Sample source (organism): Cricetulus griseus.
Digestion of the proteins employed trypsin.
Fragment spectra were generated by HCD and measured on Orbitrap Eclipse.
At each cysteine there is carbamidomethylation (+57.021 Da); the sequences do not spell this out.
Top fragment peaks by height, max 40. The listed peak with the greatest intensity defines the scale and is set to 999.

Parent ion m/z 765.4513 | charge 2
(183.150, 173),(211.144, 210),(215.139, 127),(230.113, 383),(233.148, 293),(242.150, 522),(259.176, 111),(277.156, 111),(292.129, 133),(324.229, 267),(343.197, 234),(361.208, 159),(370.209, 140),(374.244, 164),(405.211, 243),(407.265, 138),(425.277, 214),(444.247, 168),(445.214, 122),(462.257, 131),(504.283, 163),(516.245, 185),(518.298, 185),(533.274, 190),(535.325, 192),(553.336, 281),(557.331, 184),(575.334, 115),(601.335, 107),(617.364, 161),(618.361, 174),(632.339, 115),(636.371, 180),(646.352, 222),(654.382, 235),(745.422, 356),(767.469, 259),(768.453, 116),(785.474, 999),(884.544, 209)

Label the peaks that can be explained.
233.148 -> y2 | 361.208 -> y3 | 462.257 -> y4 | 575.334 -> y5 | 785.474 -> y7 | 884.544 -> y8 | 242.150 -> b3 | 370.209 -> b4 | 533.274 -> b5 | 646.352 -> b6 | 745.422 -> b7 | 215.139 -> y2-H2O | 343.197 -> y3-H2O | 444.247 -> y4-H2O | 557.331 -> y5-H2O | 767.469 -> y7-H2O | 768.453 -> y7-NH3 | 516.245 -> b5-NH3 | 618.361 -> a6 | 183.150 -> int(PI-CO) | 211.144 -> int(PI) | 230.113 -> int(TQ) | 277.156 -> int(YL) | 292.129 -> int(QY) | 324.229 -> int(PIL) | 405.211 -> int(LQY) | 425.277 -> int(PILT) | 504.283 -> int(QYLV) | 518.298 -> int(LQYL) | 553.336 -> int(PILTQ) | 654.382 -> int(PILTQT)

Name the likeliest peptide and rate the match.
#1 GALQYLVPILTQTL - 0.99